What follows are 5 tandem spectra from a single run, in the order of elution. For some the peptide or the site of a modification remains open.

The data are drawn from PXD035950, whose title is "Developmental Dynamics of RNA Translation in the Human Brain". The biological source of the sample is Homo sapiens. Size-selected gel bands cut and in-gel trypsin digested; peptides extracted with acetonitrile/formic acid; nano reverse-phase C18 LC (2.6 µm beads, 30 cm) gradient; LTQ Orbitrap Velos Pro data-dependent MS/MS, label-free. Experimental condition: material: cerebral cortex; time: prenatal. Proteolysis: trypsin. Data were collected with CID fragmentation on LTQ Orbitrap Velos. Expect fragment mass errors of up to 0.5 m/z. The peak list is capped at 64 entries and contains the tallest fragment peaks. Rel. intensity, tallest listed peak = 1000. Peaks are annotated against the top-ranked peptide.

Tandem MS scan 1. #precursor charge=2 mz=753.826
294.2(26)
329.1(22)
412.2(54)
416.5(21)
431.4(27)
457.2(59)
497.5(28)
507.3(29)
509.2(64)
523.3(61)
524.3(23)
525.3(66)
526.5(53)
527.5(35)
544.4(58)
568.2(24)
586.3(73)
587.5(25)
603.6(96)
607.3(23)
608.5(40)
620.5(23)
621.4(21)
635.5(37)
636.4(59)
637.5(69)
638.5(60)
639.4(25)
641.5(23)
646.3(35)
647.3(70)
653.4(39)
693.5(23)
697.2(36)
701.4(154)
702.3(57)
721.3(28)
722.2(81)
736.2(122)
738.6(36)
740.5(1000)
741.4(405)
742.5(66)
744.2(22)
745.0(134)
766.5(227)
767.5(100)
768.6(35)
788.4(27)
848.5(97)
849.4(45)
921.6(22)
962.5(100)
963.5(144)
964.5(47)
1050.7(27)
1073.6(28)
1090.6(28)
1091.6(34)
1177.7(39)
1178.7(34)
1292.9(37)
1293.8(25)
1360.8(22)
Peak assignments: 294.2 is y2 +M(ox)K; 457.2 is y3 +Y; 586.3 is y4 +E; 701.4 is y5 +D; 848.5 is y6 +F; 963.5 is y7 +N(deam); 1091.6 is y8 +Q; 544.4 is b5; 921.6 is b8 +N(deam)FD; 1360.8 is b11 +EYM(ox); 568.2 is y4-H2O; 1073.6 is y8-H2O; 788.4 is b7-H2O; 745.0 is precursor-H2O 2+; 587.5 is y4 13C; 702.3 is y5 13C; 849.4 is y6 13C; 964.5 is y7 13C
Peptide: LTNSQN(deam)FDEYM(ox)K
Match probability: 85%
PTMs: deamidation on N6 and oxidation on M11
Formula: C64H95N15O25S
Protein's organism: Homo sapiens

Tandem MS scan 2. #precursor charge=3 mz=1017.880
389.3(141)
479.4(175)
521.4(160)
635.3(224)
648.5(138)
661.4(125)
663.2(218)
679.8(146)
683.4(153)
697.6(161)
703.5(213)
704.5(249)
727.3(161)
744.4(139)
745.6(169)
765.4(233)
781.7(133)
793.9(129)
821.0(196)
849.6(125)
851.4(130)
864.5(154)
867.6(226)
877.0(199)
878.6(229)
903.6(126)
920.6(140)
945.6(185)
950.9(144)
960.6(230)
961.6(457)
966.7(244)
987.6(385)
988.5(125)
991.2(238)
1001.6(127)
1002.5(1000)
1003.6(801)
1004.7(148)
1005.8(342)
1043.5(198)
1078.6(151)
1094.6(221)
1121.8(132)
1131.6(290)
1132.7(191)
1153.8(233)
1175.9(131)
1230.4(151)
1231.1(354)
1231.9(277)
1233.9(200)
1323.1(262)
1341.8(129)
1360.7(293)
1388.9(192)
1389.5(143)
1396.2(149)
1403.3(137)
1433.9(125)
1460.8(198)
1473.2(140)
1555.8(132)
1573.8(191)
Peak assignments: 704.5 is y6; 1360.7 is y12; 987.6 is y18 2+; 1094.6 is y20 2+ +LT; 1388.9 is y25 2+; 389.3 is b3 +M(ox)QI; 635.3 is b5 +FV; 864.5 is b7 +KT; 1078.6 is b9 +LT; 960.6 is b17 2+ or b8-NH3
Peptide: M(ox)QIFVKTLTGKTITLEVEPSDTIEN(deam)VK
Match probability: 60%
Not ruled out: M(ox)QIFVKTLTGKTITLEVEPSDTIENVK picked at isotope +1 (confidence 5%)
The extra dalton could be deamidation or an isotope peak.

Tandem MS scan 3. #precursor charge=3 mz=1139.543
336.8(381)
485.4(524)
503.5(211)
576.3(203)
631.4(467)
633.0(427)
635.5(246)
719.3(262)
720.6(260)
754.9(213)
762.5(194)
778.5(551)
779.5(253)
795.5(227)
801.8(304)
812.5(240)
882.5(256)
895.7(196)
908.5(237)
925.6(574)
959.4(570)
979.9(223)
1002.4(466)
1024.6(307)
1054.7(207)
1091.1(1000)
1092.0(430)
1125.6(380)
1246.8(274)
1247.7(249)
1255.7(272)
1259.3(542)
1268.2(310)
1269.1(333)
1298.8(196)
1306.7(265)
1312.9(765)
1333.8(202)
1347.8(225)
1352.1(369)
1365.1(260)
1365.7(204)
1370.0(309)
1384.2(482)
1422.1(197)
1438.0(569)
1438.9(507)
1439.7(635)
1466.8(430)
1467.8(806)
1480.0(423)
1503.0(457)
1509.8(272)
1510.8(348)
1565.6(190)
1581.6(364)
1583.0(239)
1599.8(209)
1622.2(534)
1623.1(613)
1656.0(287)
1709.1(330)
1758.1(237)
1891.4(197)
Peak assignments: 576.3 is y6; 633.0 is y7 +G; 720.6 is y8 +S; 1347.8 is y14; 795.5 is y16 2+ +LE; 1333.8 is y26 2+; 1255.7 is b25 2+; 1599.8 is b33 2+; 1246.8 is b25-H2O 2+; 908.5 is a11
Peptide: APSPLGVAGDAMEMVVDSVLEDIVNSVSGEGGDAK picked at isotope +1
Match probability: 60%

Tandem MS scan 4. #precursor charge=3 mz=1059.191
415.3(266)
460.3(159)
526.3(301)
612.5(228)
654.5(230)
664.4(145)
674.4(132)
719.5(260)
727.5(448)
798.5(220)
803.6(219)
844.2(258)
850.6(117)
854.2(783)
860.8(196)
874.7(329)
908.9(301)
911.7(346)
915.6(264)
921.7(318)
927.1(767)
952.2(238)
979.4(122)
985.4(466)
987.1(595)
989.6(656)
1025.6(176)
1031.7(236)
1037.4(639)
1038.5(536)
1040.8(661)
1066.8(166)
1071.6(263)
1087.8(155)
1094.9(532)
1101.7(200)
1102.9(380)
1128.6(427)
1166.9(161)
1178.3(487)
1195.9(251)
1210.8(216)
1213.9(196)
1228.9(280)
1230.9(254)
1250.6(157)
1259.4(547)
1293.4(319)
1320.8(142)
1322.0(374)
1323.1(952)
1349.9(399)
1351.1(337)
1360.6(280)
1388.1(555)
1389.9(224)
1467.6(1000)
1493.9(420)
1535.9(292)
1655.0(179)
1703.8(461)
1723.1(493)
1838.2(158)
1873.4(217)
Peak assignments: 612.5 is y5; 854.2 is y7 +QN; 908.9 is y15 2+; 1037.4 is y17 2+ +EE; 1230.9 is y21 2+; 1259.4 is y22 2+ +G; 915.6 is b9; 1101.7 is b11 +SV; 1040.8 is b19 2+; 1031.7 is b19-H2O 2+; 1250.6 is y22-NH3 2+ or y22-H2O 2+
Peptide: LDLDNSGSLSVEEFM(ox)SLPELQQNPLVQR picked at isotope +1
Match probability: 25%
Not ruled out: LDLDNSGSLSVEEFM(ox)SLPELQQN(deam)PLVQR (confidence 20%); LDLDNSGSLSVEEFM(ox)SLPELQ(deam)QNPLVQR (confidence 15%); LDLDN(deam)SGSLSVEEFM(ox)SLPELQQNPLVQR (confidence 5%)

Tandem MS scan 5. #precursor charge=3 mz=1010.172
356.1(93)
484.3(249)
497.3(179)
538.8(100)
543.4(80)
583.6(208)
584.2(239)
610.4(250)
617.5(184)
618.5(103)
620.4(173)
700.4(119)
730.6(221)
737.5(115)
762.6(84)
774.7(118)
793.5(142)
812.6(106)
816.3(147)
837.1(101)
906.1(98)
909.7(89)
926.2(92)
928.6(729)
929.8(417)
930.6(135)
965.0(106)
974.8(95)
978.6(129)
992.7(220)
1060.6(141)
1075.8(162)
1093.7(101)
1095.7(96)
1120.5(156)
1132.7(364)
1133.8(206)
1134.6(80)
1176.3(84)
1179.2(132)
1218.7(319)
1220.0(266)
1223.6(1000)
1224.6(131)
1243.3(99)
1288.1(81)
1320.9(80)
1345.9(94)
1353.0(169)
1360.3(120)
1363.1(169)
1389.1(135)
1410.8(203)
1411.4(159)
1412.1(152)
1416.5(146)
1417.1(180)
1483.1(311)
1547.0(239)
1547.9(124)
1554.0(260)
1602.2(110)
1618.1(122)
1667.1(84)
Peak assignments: nothing assigned
Peptide: no reliable match